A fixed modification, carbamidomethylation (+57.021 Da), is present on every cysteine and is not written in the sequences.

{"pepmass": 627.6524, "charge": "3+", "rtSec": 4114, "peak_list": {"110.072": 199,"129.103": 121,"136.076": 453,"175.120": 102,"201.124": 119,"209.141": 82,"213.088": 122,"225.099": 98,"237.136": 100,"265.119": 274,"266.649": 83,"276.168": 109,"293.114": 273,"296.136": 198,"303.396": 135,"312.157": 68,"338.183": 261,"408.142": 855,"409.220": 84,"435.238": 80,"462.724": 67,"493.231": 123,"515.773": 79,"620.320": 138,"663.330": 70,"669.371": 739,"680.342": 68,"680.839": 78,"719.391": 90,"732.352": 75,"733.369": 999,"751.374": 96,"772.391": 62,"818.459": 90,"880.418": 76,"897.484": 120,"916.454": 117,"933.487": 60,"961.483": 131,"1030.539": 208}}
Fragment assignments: y5 (620.320), y6 (719.391), y7 (818.459), y8 (933.487), y9 (1030.539), y9 2+ (515.773), y14 2+ (772.391), b2 (237.136), b3 (338.183), b4 (435.238), b5 2+ (266.649), b6 (663.330), y1-H2O (129.103), y8-NH3 (916.454), b7-H2O (732.352), a2 (209.141), PDV internal (312.157), H immonium (110.072)
First choice: HVTPPMSTPDVVANCKK - secure, 99%
PTMs: only the fixed ones
Calculated mass: 1879.9284 Da
Precursor error: +3.7 ppm
Intensity explained: 27%
Protein match: Sulfide:quinone oxidoreductase, mitochondrial (Sqor, Q9VZF6)
Location: 295-311
Taxon: Drosophila melanogaster
Peptide ends: one end was not made by the enzyme

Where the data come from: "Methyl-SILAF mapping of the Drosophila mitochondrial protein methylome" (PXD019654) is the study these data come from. The sample comes from Drosophila melanogaster. The protease used was trypsin. Fragmentation was done with HCD.